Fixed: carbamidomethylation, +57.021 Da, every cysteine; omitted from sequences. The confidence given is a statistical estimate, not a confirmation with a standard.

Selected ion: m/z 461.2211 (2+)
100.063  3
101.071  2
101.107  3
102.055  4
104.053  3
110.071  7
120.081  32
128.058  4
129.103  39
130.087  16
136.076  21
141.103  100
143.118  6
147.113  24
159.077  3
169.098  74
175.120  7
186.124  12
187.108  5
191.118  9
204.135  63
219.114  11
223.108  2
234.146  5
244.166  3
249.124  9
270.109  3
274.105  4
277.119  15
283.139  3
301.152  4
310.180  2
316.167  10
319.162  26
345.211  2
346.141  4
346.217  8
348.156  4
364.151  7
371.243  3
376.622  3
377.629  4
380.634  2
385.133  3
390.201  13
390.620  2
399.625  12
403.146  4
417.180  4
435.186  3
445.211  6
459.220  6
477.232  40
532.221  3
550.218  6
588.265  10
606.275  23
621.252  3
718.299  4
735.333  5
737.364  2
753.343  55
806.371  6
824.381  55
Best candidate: PAFESADGK - 99%
Molecular formula: C40H60N10O15; Calculated mass: 920.4240 Da; Matched intensity: 84%; Bonds covered: 8 of 8; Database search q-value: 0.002; Precursor neutral mass: 920.428 Da; Specificity: one end was not made by the enzyme; Residues whose order the peaks leave open: none
Peak assignments:
100.063  3 unassigned
101.071  2 unassigned
101.107  3 immonium K
102.055  4 immonium E
104.053  3 unassigned
110.071  7 unassigned
120.081  32 immonium F
128.058  4 unassigned
129.103  39 y1-18
130.087  16 y1-17
136.076  21 unassigned
141.103  100 a2
143.118  6 unassigned
147.113  24 y1
159.077  3 int SA
169.098  74 b2
175.120  7 unassigned
186.124  12 y2-18
187.108  5 y2-17
191.118  9 int AF-28
204.135  63 y2
219.114  11 int AF
223.108  2 unassigned
234.146  5 unassigned
244.166  3 unassigned
249.124  9 int FE-28
270.109  3 unassigned
274.105  4 int SAD
277.119  15 int FE
283.139  3 unassigned
301.152  4 y3-18
310.180  2 unassigned
316.167  10 b3
319.162  26 y3
345.211  2 unassigned
346.141  4 int FES-18
346.217  8 unassigned
348.156  4 int AFE
364.151  7 int FES
371.243  3 unassigned
376.622  3 unassigned
377.629  4 unassigned
380.634  2 unassigned
385.133  3 unassigned
390.201  13 y4
390.620  2 unassigned
399.625  12 unassigned
403.146  4 int ESAD
417.180  4 unassigned
435.186  3 int AFES
445.211  6 b4
459.220  6 y5-18
477.232  40 y5
532.221  3 unassigned
550.218  6 unassigned
588.265  10 y6-18
606.275  23 y6
621.252  3 unassigned
718.299  4 unassigned
735.333  5 y7-18
737.364  2 unassigned
753.343  55 y7
806.371  6 y8-18
824.381  55 y8

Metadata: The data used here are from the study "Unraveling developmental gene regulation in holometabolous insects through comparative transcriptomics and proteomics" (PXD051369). Sampled organism(s): Bombyx mori. Sample details: material: whole animal; time: pupa, day 3 post-pupation; stage: pupa. Enzyme: trypsin. The spectra come from Orbitrap Exploris 480, and fragmentation was by HCD.